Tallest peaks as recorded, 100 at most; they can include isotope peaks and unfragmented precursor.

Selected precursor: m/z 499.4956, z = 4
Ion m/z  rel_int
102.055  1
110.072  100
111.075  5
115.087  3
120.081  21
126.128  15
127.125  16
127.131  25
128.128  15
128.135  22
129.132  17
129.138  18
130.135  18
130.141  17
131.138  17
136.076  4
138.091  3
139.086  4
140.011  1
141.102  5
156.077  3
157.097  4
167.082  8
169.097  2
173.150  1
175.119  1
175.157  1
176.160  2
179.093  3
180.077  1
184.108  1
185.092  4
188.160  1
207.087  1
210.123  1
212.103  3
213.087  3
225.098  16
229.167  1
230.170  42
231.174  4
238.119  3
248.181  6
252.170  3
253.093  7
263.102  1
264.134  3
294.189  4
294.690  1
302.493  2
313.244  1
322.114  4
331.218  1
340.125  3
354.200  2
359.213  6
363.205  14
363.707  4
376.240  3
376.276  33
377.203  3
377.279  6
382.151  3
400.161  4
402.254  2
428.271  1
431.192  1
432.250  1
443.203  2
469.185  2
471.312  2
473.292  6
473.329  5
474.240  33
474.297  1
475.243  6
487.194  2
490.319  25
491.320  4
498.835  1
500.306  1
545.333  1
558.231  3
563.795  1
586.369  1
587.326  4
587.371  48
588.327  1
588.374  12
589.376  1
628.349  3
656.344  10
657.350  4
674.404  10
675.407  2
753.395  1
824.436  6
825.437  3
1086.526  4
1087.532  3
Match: [TMT6plex]-EDLS[Phospho]PAFDHSPNK[TMT6plex]
Estimated confidence: confident
Modified residues: a TMT 6/10/11-plex tag on the N-terminus, phosphorylation on S4 and a TMT 6/10/11-plex tag on K13
Elemental formula: C79[13C]8H134N19[15N]2O30P
Theoretical neutral mass: 1993.9552 Da
Error: -1.0 ppm
Cleavages seen: 7 of 12
Organism: Homo sapiens
Observed mass: 1993.953 Da
Order not fixed by the main ion series: S4-H9
Ion assignments: {"110.072": "imm(H)", "587.371": "y3", "230.170": "tag ion", "474.240": "b2", "376.276": "y1", "490.319": "y2", "127.131": "tag reporter", "128.135": "tag reporter", "120.081": "imm(F)", "130.135": "tag reporter", "129.138": "tag reporter", "129.132": "tag reporter", "131.138": "tag reporter", "130.141": "tag reporter", "225.098": "internal HS", "127.125": "tag reporter", "128.128": "tag reporter", "126.128": "tag reporter", "588.374": "y3 13C", "656.344": "b4-H3PO4", "674.404": "y4", "167.082": "internal SP-H2O", "253.093": "internal DH", "359.213": "b1", "475.243": "b2 13C", "473.292": "y2-NH3", "377.279": "y1 13C", "824.436": "b6-H3PO4", "111.075": "imm(H) 13C", "141.102": "internal PA-CO", "1086.526": "b8-H3PO4", "400.161": "internal FDH", "657.350": "b4-H3PO4 13C", "491.320": "y2 13C", "185.092": "internal SP", "587.326": "b3", "294.189": "y3^2", "157.097": "internal SP-CO", "231.174": "tag ion 13C", "322.114": "internal DHS-H2O", "212.103": "internal PN", "1087.532": "b8-H3PO4 13C", "340.125": "internal DHS", "825.437": "b6-H3PO4 13C", "675.407": "y4 13C", "169.097": "internal PA", "487.194": "internal FDHS", "184.108": "internal PN-CO", "588.327": "b3 13C", "207.087": "internal HS-H2O", "474.297": "y2-NH3 13C", "589.376": "y3 13C2", "431.192": "internal PAFD", "563.795": "y8-H2O^2", "263.102": "internal FD", "294.690": "y3^2 13C", "331.218": "a1", "102.055": "imm(E)", "753.395": "b5-H3PO4"}

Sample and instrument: The sample under study is from Homo sapiens. Experimental condition: strain: MCF-7; material: cells; mixed conditions: estrogen; estrogen plus rapamycin. The data come from Q Exactive.